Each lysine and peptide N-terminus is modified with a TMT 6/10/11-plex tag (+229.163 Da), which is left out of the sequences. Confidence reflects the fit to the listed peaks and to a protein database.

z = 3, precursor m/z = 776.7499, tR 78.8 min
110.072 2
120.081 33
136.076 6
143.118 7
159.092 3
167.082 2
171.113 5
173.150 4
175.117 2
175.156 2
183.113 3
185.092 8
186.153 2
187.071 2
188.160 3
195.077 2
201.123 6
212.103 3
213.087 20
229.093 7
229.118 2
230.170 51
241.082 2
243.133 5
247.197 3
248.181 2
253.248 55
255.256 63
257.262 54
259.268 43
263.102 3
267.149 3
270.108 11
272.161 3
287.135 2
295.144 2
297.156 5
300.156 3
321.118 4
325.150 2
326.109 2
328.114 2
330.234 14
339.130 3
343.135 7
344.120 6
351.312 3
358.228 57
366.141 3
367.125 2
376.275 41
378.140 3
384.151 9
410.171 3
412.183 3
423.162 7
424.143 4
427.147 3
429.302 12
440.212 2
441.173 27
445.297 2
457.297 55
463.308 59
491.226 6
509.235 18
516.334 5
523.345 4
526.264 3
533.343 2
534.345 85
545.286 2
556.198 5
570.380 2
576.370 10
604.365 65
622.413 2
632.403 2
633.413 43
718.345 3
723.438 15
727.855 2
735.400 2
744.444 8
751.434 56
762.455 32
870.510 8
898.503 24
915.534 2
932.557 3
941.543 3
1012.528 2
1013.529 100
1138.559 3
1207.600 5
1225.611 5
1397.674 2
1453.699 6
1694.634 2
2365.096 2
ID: QVFFFDPDGNGLEVASK (firm)
Elemental formula: C102[13C]8H164N22[15N]2O31; Theoretical neutral mass: 2327.2203 Da; Explained intensity: 71%; Backbone bonds with an ion: 14 of 16; Protein match: VOC domain-containing protein (KIW84_046429, A0A9D4XQY0); Residues: 138-154; Species: Pisum sativum; Observed mass: 2327.228 Da
Assignments: 376.275 (y1), 463.308 (y2), 534.345 (y3), 633.413 (y4), 762.455 (y5), 932.557 (y7), 358.228 (b1), 457.297 (b2), 604.365 (b3), 751.434 (b4), 898.503 (b5), 1013.529 (b6), 1225.611 (b8), 1453.699 (b11), 445.297 (y2-H2O), 516.334 (y3-H2O), 744.444 (y5-H2O), 915.534 (y7-NH3), 1207.600 (b8-H2O), 330.234 (a1), 429.302 (a2), 576.370 (a3), 723.438 (a4), 870.510 (a5), 143.118 (int(GL-CO)), 171.113 (int(GL)), 185.092 (int(DP-CO)), 201.123 (int(EV-CO)), 213.087 (int(DP)), 229.093 (int(GNG)), 229.118 (int(EV)), 243.133 (int(LE)), 263.102 (int(FD)), 267.149 (int(FF-CO)), 270.108 (int(PDG)), 295.144 (int(FF)), 300.156 (int(GLE)), 328.114 (int(DPD)), 344.120 (int(DGNG)), 384.151 (int(PDGN)), 410.171 (int(FFD)), 441.173 (int(PDGNG)), 120.081 (Imm-F), 230.170 (tag ion)

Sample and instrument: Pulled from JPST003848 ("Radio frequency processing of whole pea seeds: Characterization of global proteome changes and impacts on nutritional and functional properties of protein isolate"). The biological material was derived from Lathyrus oleraceus subsp. oleraceus. Recorded for this sample: material: seed protein isolate. Digest: trypsin. Analysis was carried out on Q Exactive.